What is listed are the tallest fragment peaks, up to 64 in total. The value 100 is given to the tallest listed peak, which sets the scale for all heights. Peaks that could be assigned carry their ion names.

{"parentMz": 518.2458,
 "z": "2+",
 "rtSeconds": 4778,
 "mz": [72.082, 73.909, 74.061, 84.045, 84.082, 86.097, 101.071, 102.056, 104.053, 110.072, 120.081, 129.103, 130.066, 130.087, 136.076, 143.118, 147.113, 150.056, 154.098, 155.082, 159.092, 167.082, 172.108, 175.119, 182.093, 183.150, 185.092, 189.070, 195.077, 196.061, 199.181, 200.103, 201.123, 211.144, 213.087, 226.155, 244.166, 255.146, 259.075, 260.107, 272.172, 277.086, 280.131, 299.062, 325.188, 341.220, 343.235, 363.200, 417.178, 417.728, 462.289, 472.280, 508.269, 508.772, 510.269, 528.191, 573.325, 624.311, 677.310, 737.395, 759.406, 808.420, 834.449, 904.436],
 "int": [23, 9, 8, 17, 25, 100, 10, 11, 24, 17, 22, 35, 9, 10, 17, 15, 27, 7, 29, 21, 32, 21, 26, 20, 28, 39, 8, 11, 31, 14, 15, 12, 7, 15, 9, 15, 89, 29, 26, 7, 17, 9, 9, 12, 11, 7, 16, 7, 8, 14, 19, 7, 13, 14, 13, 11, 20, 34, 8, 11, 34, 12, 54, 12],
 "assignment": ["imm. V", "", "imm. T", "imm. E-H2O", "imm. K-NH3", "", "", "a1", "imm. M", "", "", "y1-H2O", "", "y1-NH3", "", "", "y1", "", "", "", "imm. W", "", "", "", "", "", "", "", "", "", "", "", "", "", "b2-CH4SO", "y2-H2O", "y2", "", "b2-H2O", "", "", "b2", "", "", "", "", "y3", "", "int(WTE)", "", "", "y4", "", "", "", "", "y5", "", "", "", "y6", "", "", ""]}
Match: EM[Oxidation]WTEVPK - probable, 90%
Calculated monoisotopic mass: 1034.4743 Da; Share of listed intensity explained: 35%; Backbone bonds with an ion: 6 of 7; Residues whose order the peaks leave open: E1-M2

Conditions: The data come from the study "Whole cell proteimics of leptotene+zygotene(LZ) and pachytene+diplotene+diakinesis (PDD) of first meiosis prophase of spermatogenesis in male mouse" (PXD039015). Sample species: Mus musculus. Proteolytic enzyme: trypsin. Fragmentation by HCD; spectra measured on Q Exactive Plus.